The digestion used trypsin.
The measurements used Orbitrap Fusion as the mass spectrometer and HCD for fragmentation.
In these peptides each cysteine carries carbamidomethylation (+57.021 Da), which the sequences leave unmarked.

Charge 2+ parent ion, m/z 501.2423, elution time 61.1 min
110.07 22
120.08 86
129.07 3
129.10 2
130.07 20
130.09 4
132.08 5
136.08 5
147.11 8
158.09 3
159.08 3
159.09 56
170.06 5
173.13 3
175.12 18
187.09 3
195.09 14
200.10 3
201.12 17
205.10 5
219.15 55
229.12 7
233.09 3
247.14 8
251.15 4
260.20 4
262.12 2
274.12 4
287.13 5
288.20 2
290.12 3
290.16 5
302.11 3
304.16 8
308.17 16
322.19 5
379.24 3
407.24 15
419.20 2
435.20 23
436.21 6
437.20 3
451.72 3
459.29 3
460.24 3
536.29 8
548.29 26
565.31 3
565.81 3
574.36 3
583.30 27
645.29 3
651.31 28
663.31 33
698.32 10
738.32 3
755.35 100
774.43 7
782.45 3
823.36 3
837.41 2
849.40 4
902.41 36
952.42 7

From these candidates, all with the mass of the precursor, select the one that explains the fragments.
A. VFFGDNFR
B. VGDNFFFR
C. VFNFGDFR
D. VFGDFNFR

D, peptide VFGDFNFR. Number of matched b and y ions: 6 for A, 4 for B, 6 for C and 10 for D.

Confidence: 0.90
Annotation: 120.08 F immonium, 158.09 y1-NH3, 175.12 y1, 205.10 internal FG, 219.15 a2, 247.14 b2, 262.12 internal FN, 304.16 b3, 322.19 y2, 419.20 b4, 451.72 y7++, 583.30 y4, 698.32 y5, 738.32 y6-NH3, 755.35 y6, 902.41 y7